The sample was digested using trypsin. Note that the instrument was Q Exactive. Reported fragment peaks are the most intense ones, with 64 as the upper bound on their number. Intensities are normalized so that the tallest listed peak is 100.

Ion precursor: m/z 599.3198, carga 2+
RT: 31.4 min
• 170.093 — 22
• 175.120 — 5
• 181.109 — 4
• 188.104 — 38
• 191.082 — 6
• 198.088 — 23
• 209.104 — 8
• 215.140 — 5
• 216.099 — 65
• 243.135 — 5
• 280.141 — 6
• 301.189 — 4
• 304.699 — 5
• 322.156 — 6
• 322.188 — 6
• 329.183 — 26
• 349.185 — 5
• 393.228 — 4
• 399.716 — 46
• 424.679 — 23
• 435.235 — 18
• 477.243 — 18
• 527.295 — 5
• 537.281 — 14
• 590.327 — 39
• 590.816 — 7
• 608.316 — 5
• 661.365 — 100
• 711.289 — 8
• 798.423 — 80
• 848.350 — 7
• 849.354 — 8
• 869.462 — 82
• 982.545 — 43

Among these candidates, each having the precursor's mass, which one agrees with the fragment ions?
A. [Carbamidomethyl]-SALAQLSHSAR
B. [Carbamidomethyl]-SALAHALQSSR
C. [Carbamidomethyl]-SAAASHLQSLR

The answer is B.

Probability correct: 85%
What each peak is: 175.120 y1+ | 349.185 y3+ | 477.243 y4+ | 590.327 y5+ | 661.365 y6+ | 798.423 y7+ | 399.716 y7++ | 869.462 y8+ | 435.235 y8++ | 982.545 y9+ | 527.295 y10++ | 216.099 b2+ | 329.183 b3+ | 537.281 b5+ | 608.316 b6+ | 198.088 b2-H2O+ | 188.104 a2+ | 301.189 a3+ | 181.109 internal AH-CO | 209.104 internal AH | 280.141 internal AHA | 322.188 internal LAH | 393.228 internal ALAH